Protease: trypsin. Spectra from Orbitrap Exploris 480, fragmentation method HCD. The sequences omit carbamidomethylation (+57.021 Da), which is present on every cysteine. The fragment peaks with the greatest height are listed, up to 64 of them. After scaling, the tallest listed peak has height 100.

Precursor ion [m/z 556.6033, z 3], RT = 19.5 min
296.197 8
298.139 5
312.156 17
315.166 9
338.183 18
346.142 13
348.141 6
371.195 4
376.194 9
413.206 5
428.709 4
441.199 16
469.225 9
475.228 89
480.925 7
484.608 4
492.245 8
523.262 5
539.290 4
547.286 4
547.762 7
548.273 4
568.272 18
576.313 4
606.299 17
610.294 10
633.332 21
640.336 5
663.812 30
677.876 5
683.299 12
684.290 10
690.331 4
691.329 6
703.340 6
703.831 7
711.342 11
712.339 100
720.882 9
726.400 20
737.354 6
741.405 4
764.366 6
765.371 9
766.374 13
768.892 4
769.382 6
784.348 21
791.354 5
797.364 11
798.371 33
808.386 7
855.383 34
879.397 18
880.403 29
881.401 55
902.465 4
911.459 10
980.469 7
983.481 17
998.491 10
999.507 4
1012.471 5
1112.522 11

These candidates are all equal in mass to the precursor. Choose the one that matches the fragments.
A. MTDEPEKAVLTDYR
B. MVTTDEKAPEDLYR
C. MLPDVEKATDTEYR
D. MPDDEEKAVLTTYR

MLPDVEKATDTEYR, option C. Matched b and y ions: 2 for A, 2 for B, 11 for C and 2 for D.

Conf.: 99%
Fragment assignments: y2 = 338.183 | y4 = 568.272 | y5 = 683.299 | y6 = 784.348 | y7 = 855.383 | y8 = 983.481 | y8 2+ = 492.245 | y9 = 1112.522 | y10 2+ = 606.299 | y11 2+ = 663.812 | y12 2+ = 712.339 | y12 3+ = 475.228 | y9-H2O 2+ = 547.762 | y12-H2O 2+ = 703.340 | y12-NH3 2+ = 703.831 | internal PDV = 312.156 | internal PDVE = 441.199
Probable co-eluting peptide: ISISTSGGSFR/2 at m/z 556.29, with y5 = 523.262 | y6 = 610.294 | y7 = 711.342 | y8 = 798.371 | y9 = 911.459 | y10 = 998.491